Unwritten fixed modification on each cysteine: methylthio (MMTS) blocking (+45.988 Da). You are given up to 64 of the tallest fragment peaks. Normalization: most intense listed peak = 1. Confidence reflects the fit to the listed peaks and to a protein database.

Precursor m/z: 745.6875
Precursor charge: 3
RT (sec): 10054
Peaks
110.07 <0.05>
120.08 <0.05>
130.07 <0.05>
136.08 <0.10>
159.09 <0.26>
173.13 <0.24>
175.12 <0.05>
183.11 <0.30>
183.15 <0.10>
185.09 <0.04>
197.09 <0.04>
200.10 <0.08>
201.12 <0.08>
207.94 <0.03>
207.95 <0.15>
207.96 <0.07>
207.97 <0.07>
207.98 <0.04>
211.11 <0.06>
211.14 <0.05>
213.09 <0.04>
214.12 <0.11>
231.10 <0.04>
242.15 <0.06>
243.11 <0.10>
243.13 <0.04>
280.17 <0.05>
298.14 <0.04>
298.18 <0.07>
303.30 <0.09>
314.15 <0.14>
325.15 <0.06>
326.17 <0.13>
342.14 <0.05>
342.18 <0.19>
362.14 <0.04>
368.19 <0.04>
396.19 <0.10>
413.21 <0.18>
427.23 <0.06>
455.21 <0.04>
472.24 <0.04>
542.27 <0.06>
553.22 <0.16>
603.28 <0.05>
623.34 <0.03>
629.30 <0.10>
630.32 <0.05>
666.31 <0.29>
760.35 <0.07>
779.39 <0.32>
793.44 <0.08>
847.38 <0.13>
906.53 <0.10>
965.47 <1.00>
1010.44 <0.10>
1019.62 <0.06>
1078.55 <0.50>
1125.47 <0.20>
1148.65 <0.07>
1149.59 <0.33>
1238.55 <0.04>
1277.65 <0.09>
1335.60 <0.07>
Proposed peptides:
1. IQTEMPLSPIDYSMSGFYR (prob. 0.99)
Modifications: none | Molecular formula: C100H151N23O31S2 | Monoisotopic mass: 2234.0388 Da | Mass error: +0.8 ppm | Explained intensity: 17% | Backbone bonds with an ion: 12 of 18 | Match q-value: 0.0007 | Protein: MORC family CW-type zinc finger protein 4 (Morc4, Q8BMD7) | Protein positions: 574-592 | Precursor neutral mass: 2234.041 Da | Order not shown by the fragments: I1-Q2, T3-E4, P6-S8, G16-Y18
Annotation:
120.08	immonium F
136.08	immonium Y
175.12	y(1)
242.15	b(2)
326.17	b(3)-NH3
455.21	b(4)-NH3
472.24	b(4)
542.27	y(4)
603.28	b(5)
629.30	y(5)
760.35	y(6)
847.38	y(7)
1010.44	y(8)
1125.47	y(9)
1238.55	y(10)
1335.60	y(11)
Apparently also in the isolation window: VNQAIWLLCTGAR [z=2] - b(2) 214.12, b(3) 342.18, b(4) 413.21, y(5) 553.22, y(6) 666.31, y(7) 779.39, y(8) 965.47, y(9) 1078.55, y(10) 1149.59, y(11) 1277.65

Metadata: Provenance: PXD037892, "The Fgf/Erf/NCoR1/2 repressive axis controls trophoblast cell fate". The specimen is from Mus musculus. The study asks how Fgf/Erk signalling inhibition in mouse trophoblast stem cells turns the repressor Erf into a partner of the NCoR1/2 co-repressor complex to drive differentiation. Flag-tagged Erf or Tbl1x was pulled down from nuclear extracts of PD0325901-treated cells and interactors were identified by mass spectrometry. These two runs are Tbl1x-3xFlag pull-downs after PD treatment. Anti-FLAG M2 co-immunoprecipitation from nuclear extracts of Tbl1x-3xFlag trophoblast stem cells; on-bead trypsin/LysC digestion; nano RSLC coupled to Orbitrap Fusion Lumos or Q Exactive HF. Proteins were cut into peptides with trypsin. Fragmentation was done with HCD.